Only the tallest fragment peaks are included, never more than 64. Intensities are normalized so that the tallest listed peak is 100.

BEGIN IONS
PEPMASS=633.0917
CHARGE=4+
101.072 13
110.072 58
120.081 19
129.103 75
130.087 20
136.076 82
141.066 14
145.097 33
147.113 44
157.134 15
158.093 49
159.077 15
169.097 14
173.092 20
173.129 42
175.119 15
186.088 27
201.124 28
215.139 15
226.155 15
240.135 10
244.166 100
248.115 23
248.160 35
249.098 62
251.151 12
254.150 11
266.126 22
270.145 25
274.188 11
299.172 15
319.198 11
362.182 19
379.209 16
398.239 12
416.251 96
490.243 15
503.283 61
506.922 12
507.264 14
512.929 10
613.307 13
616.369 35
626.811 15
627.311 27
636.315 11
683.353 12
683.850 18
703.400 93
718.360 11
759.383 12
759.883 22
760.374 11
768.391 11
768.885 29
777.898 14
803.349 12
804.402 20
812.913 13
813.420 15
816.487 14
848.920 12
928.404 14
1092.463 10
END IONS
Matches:
1. QHLQTSSLTHHLSTAALSLSPATK [probable]
Mods: none
Chemical formula: C109H181N33O36
Monoisotopic mass: 2528.3347 Da
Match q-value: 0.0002
Source protein: Nitrite reductase [NAD(P)H] (nit-6, P38681)
Species: Neurospora crassa
Residues whose order the peaks leave open: Q1-H2, T5-A16
Assigned peaks: y4 = 416.251; y7 = 703.400; y1-18 = 129.103; b2-17 = 249.098; y5 = 503.283; immonium H = 110.072; y1 = 147.113; SL-28 internal = 173.129; y2 = 248.160; y6 = 616.369; TA-28 internal = 145.097; SL internal = 201.124; b11-17^2 = 627.311; PAT internal = 270.145; b2-18 = 248.115; b2 = 266.126; TA internal = 173.092; y1-17 = 130.087; b3-17 = 362.182; b12-17^2 = 683.850; b3 = 379.209; b11-18^2 = 626.811; b15-18^2 M+1 = 813.420; LT internal = 215.139; b4-17 = 490.243; PA internal = 169.097; y8 = 816.487; b4 = 507.264; a1 = 101.072; b15-18^2 = 812.913; b12-18^2 = 683.353; HL internal = 251.151; y4-18 = 398.239; b16-17^2 = 848.920; y3 = 319.198

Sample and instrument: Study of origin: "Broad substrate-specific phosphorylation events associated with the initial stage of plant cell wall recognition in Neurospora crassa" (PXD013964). The sample was sourced from Neurospora crassa. Proteins were subjected to digestion with trypsin. Instrument | Q Exactive.